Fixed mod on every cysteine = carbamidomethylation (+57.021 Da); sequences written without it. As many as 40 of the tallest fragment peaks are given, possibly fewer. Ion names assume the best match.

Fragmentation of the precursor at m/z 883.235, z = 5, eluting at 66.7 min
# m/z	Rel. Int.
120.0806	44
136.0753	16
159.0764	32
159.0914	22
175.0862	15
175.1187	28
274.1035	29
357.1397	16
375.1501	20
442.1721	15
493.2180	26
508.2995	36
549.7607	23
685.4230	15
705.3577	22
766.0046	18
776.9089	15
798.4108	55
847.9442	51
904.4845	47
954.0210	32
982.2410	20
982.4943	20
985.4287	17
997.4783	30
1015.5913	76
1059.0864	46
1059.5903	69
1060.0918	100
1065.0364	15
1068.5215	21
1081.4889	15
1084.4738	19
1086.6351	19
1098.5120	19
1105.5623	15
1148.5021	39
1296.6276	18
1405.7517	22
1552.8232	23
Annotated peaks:
- immonium F, 120.0806
- immonium Y, 136.0753
- b2, 159.0764
- immonium W, 159.0914
- y1, 175.1187
- b3, 274.1035
- b4-H2O, 357.1397
- b4, 375.1501
- y12++, 705.3577
- y14++, 798.4108
- y15++, 847.9442
- y16++, 904.4845
- y17++, 954.0210
- y8, 997.4783
- y19++, 1059.0864
- y19++ iso1, 1059.5903
- y19++ iso2, 1060.0918
- y9, 1068.5215
- b20++, 1084.4738
- b21++, 1148.5021
- y11, 1296.6276
Sequence: TGDTIATHPGVAQWFYNDGNQPLVIVSVLDLASHQNQLDR, carrying a sodium ion in place of a proton (+21.982 Da) at an undetermined site (tentative, 40%)
Measured neutral mass: 4411.139 Da

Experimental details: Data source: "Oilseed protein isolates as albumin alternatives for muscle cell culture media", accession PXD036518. Experimental condition: organism: Brassica napus; material: rapeseed protein isolate; extract: alkaline extraction, acid precipitation, soluble at pH 7.2, ultrafiltration 3 kDa. Proteolytic enzyme: trypsin. Spectra were acquired by HCD fragmentation; the instrument was Orbitrap Exploris 480.